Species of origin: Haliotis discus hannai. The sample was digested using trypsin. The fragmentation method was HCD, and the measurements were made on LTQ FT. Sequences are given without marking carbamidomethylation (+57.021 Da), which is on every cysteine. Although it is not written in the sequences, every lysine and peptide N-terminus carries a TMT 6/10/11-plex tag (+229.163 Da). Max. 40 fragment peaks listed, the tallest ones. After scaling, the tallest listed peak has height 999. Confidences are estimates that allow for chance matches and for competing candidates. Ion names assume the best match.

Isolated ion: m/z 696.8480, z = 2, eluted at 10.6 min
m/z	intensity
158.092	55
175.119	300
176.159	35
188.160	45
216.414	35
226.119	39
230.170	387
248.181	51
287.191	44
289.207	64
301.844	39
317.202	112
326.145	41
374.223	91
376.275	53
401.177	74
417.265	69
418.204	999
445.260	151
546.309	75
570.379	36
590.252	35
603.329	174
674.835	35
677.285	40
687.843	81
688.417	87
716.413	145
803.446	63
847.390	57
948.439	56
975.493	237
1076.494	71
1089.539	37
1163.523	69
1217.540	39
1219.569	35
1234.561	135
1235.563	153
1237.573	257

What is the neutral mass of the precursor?
Neutral mass: 1391.681 Da; formula: (m/z − 1.00728) × 2.

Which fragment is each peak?
ion	m/z
y_1 +R	175.119
y_4 +GGE	418.204
y_6 +GD	590.252
y_7 +S	677.285
y_9 +GL	847.390
y_10 +T	948.439
y_12 +GA	1076.494
b_1 +S	317.202
b_2 +G	374.223
b_3 +A	445.260
b_4 +T	546.309
b_5 +G	603.329
b_6 +L	716.413
b_7 +S	803.446
b_9 +GD	975.493
b_11 +GG	1089.539
y_1-17	158.092
y_4-17	401.177
a_1	289.207
a_3	417.265
a_6	688.417
p-18^2+	687.843
whole tag	230.170

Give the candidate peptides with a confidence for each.
SGATGLSGDGGER (99%)

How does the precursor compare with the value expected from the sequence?
Calculated m/z 696.8495 implies an error of -2.1 ppm.

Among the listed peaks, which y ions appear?
y1, y4, y6, y7, y9, y10 and y12.

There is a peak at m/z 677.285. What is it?
m/z: 677.285 | Ion: y_7 | Description: the last 7 residues (SGDGGER), charge 1+

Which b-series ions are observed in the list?
b1, b2, b3, b4, b5, b6, b7, b9 and b11.